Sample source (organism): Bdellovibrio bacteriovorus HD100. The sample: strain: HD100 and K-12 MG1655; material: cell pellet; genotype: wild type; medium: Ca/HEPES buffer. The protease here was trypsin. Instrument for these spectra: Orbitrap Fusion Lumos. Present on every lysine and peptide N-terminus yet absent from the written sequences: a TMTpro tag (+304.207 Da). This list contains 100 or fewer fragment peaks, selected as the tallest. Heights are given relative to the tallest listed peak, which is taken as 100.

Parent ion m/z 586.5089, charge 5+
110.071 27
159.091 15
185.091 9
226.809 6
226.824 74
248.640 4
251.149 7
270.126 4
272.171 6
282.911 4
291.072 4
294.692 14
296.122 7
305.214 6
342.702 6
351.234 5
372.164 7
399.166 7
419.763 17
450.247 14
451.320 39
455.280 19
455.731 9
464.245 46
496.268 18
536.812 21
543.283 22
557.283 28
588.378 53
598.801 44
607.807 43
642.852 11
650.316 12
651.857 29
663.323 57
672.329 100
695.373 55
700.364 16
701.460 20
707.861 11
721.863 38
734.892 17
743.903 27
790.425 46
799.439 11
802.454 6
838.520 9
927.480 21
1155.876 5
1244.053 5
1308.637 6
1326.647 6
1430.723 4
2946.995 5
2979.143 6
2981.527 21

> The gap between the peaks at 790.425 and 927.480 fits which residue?
The gap is 137.055, which matches histidine (H), residue mass 137.059.

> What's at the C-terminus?
The residue is lysine (K).

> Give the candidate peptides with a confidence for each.
#1 EEINHWTEVPSETYAHLHK 0.99

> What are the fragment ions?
{"y1+": 451.320, "y2+": 588.378, "y2++": 294.692, "y3+": 701.460, "y3++": 351.234, "y4+": 838.520, "y4++": 419.763, "y5++": 455.280, "y6++": 536.812, "y8++": 651.857, "y9++": 695.373, "y10++": 743.903, "y10+++": 496.268, "b4+": 790.425, "b5+": 927.480, "b5++": 464.245, "b6++": 557.283, "b7++": 607.807, "b8++": 672.329, "b9++": 721.863, "y8-H2O++": 642.852, "y10-H2O++": 734.892, "b5-NH3++": 455.731, "b7-H2O++": 598.801, "b8-H2O++": 663.323, "int PS": 185.091, "int HL": 251.149, "int YAH": 372.164, "imm H": 110.071, "imm W": 159.091, "intact tag": 305.214}

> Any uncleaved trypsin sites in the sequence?
It has none.

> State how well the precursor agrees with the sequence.
The mass error is +0.6 ppm, as the calculated m/z is 586.5085.

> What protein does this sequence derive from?
HIT family hydrolases (Bd0570, Q6MQA8), residues 44 to 62.

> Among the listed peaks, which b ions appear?
b4, b5, b6, b7, b8 and b9.